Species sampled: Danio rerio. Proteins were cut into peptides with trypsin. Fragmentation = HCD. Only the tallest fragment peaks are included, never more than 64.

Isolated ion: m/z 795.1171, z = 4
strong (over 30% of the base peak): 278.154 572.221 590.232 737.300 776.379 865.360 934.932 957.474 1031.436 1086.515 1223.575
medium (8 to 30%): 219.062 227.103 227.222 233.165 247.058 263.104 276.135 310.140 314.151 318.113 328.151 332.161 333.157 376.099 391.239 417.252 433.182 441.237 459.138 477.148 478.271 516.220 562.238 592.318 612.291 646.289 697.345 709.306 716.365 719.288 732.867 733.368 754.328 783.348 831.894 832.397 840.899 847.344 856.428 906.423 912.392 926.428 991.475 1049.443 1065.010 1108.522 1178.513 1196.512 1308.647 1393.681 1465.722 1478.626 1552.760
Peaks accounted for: {"y17 2+": 934.93, "b7": 865.36, "y10": 1223.58, "y2": 278.15, "b6": 737.30, "b5": 590.23, "y9": 1086.52, "y14 2+": 776.38, "b5-H2O": 572.22, "b9-H2O": 1031.44, "y8": 957.47, "y15 2+": 840.90, "y10 2+": 612.29, "b4": 477.15, "PSF-H2O internal": 314.15, "PSF internal": 332.16, "b4-H2O": 459.14, "y16 2+": 906.42, "y12": 1393.68, "y18 2+": 991.48, "FQ internal": 276.14, "b10": 1196.51, "y15-H2O 2+ 13C": 832.40, "PET-H2O internal": 310.14, "y19 2+": 1065.01, "PE internal": 227.10, "y7": 856.43, "a5": 562.24, "a6": 709.31, "b3": 376.10, "y5": 592.32, "b9": 1049.44, "y13 2+ 13C": 733.37, "PET internal": 328.15, "b7-H2O": 847.34, "a2": 219.06, "y13 2+": 732.87, "y12 2+": 697.35, "y3": 391.24, "y4": 478.27, "b6-H2O": 719.29, "y15-H2O 2+": 831.89, "PETLFQ internal": 716.37, "PETL internal": 441.24, "b2": 247.06, "y20 2+": 1108.52, "b10-H2O": 1178.51, "GME internal": 318.11}
Top hit: C[+45.9877]PETLFQPSFIGMESAGIHETTYNSIMK (very likely)
Observed mass: 3176.439 Da